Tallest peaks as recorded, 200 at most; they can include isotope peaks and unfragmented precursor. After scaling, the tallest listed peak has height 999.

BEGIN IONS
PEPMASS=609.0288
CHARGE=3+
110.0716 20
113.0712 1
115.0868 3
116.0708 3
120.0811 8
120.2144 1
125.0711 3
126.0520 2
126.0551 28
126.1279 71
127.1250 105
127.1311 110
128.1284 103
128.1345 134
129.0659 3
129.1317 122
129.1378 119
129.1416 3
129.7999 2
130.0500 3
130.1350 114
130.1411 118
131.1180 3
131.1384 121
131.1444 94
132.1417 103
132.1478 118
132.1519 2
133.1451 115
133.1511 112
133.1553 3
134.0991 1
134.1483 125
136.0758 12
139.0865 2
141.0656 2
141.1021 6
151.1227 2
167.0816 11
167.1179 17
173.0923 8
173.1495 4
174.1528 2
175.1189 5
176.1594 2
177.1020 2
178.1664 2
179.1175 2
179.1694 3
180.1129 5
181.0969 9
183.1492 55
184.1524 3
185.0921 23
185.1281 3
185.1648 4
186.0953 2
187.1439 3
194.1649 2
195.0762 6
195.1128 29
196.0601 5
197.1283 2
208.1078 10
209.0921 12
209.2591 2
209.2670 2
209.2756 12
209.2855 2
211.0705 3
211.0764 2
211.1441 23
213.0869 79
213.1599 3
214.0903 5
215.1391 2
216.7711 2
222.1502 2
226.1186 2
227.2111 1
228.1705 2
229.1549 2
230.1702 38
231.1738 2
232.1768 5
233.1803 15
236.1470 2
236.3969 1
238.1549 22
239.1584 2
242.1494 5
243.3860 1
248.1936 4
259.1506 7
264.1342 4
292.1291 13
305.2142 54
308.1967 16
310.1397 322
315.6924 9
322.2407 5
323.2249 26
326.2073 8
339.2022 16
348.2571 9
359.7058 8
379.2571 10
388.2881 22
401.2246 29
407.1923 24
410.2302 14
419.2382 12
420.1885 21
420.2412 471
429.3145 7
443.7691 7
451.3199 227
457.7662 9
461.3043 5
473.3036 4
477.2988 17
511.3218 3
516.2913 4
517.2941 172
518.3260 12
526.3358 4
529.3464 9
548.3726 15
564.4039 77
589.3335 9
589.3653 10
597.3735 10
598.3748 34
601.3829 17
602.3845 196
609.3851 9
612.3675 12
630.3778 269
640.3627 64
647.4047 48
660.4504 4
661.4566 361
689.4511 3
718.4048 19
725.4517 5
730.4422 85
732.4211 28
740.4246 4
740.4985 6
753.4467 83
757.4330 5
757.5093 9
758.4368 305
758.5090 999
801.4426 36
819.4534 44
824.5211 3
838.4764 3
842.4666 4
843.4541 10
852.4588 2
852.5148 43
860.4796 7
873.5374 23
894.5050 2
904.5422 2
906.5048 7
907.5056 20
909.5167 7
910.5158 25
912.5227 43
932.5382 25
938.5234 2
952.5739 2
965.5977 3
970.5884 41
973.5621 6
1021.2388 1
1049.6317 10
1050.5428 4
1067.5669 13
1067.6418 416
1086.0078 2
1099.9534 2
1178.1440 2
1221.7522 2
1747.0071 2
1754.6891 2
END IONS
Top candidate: (tmtpro)-DPIQPPDPPIK(tmtpro)
Estimated confidence: almost certain, 99%
Modified residues: a TMTpro tag on the N-terminus and a TMTpro tag on K11
Chemical formula: C72[13C]14H139N15[15N]4O23
Bond coverage: 10 of 10
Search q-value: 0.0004
Source protein: Titin (TTN, A0A9F5I8Y1)
Taxon: Python bivittatus
Observed mass: 1824.065 Da
Order not fixed by the main ion series: none
Ions assigned:
758.5090 → y4
420.2412 → b1
1067.6418 → y7
661.4566 → y3
310.1397 → internal-PPD
758.4368 → b4
630.3778 → b3
451.3199 → y1
602.3845 → a3
517.2941 → b2
128.1345 → tag reporter
134.1483 → tag reporter
129.1317 → tag reporter
131.1384 → tag reporter
129.1378 → tag reporter
130.1411 → tag reporter
132.1478 → tag reporter
133.1451 → tag reporter
130.1350 → tag reporter
133.1511 → tag reporter
127.1311 → tag reporter
127.1250 → tag reporter
128.1284 → tag reporter
132.1417 → tag reporter
131.1444 → tag reporter
730.4422 → a4
213.0869 → internal-PD
564.4039 → y2
126.1279 → tag reporter
183.1492 → internal-PI-CO
305.2142 → whole tag
970.5884 → y6
195.1128 → internal-PP
407.1923 → internal-PPDP
185.0921 → internal-PD-CO
873.5374 → y5
211.1441 → internal-PI
167.1179 → internal-PP-CO
339.2022 → internal-PIQ
308.1967 → internal-PPI
1067.5669 → b7
612.3675 → b3-H2O
1049.6317 → y7-H2O
740.4985 → y4-H2O
242.1494 → internal-IQ
214.0903 → internal-PD M+1
740.4246 → b4-H2O
1050.5428 → b7-NH3
184.1524 → internal-PI-CO M+1
129.1416 → tag reporter
133.1553 → tag reporter
132.1519 → tag reporter
952.5739 → y6-H2O
186.0953 → internal-PD-CO M+1
226.1186 → internal-QP

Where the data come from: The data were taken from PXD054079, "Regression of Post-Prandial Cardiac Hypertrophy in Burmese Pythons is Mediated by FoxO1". The sample was obtained from Python bivittatus. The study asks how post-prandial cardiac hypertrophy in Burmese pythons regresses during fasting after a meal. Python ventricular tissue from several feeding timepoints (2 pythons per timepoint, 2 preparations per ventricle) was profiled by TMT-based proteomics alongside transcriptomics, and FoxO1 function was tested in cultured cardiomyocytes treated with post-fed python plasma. Sample conditions: material: heart ventricle tissue; mixed: pooled feeding timepoints (TMT multiplex). Digestion protease: trypsin. MS instrument: Q Exactive HF-X. Fragment m/z values are singly charged equivalents where a charge could be assigned, and as recorded otherwise.